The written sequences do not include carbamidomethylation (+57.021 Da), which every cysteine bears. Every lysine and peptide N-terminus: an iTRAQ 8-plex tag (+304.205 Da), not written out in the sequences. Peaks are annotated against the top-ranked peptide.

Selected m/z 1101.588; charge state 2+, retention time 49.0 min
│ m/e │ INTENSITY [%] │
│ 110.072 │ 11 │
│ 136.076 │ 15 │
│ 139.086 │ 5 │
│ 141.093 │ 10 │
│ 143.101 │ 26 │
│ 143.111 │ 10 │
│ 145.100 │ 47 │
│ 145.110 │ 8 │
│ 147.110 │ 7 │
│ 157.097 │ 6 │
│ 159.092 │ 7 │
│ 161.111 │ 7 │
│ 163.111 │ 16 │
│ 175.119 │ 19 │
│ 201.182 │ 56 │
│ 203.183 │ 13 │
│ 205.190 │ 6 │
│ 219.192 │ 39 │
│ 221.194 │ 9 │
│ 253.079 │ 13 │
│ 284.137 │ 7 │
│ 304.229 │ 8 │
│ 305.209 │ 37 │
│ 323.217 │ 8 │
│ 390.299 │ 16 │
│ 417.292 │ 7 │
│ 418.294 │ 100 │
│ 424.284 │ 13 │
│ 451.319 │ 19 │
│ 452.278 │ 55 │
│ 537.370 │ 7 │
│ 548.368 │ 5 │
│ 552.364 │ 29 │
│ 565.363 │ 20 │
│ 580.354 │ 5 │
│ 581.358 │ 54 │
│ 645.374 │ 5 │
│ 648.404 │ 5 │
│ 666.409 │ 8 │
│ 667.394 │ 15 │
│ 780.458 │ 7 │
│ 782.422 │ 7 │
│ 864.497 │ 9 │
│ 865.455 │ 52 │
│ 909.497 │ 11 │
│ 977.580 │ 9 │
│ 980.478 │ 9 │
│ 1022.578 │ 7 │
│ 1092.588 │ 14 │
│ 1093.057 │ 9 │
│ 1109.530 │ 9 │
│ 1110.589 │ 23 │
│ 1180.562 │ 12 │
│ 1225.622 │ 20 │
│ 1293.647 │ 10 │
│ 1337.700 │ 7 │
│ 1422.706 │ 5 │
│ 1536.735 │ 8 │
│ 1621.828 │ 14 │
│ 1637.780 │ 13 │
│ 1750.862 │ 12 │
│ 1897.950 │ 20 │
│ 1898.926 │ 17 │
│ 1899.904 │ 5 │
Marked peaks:
immonium Y: 136.08
immonium W: 159.09
a1: 390.30
b1: 418.29
y1: 451.32
y2: 552.36
b2: 581.36
y3: 667.39
y4: 782.42
b4: 864.50
b5: 977.58
b6: 1092.59
y7: 1110.59
y8: 1225.62
y11: 1621.83
Call: IYPWIN(+0.98)SQIDDTK
How sure: confident, 99%
Monoisotopic mass: 2201.1830 Da
Cleavages seen: 9 of 12
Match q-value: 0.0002
Observed mass: 2201.161 Da

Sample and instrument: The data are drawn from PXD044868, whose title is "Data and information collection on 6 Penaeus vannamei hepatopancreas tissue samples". Sampled organism(s): Penaeus vannamei. Recorded for this sample: material: hepatopancreas; treatment: white spot syndrome virus infection; time: 12 h post infection. The protease here was trypsin. Tandem mass spectra were obtained on Q Exactive HF.